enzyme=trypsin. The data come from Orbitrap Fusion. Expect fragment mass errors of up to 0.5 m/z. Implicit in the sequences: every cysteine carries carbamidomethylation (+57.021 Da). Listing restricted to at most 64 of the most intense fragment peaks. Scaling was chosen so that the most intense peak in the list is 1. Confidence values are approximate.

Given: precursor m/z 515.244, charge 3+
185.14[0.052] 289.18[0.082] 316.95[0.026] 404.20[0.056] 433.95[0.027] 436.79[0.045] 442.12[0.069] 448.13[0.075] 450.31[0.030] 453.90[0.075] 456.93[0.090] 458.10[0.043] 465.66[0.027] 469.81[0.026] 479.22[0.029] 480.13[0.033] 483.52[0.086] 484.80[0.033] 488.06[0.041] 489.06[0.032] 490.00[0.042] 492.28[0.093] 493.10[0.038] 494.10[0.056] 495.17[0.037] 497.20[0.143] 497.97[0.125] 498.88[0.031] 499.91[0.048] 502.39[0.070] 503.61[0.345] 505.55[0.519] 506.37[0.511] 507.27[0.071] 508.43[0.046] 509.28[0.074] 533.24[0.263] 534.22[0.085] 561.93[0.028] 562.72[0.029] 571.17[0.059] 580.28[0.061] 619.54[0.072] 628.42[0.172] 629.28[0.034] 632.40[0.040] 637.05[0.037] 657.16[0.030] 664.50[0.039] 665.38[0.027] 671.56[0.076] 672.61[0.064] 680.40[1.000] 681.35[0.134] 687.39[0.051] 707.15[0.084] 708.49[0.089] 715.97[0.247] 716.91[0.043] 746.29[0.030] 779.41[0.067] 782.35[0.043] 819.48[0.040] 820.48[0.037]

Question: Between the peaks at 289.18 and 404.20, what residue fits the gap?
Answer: Spacing 115.02 -> aspartate (D), residue mass 115.03.

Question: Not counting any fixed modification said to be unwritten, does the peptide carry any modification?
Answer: Yes: oxidation on M6.

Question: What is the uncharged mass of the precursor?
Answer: Mass (neutral) 1542.710 Da, computed as (m/z − 1.00728) × 3.

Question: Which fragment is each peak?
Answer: b(2) = 185.14, y(2) = 289.18, y(3) = 404.20, b(8)++ = 456.93, b(9)-H2O++ = 497.20, y(4) = 533.24, y(4) iso1 = 534.22, y(9)++ = 580.28, b(11)++ = 628.42, y(5) = 632.40, y(11)++ = 680.40, y(12)++ = 715.97, y(6) = 746.29

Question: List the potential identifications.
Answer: LASIHM[+15.9949]ENVEDNR (prob. 0.99)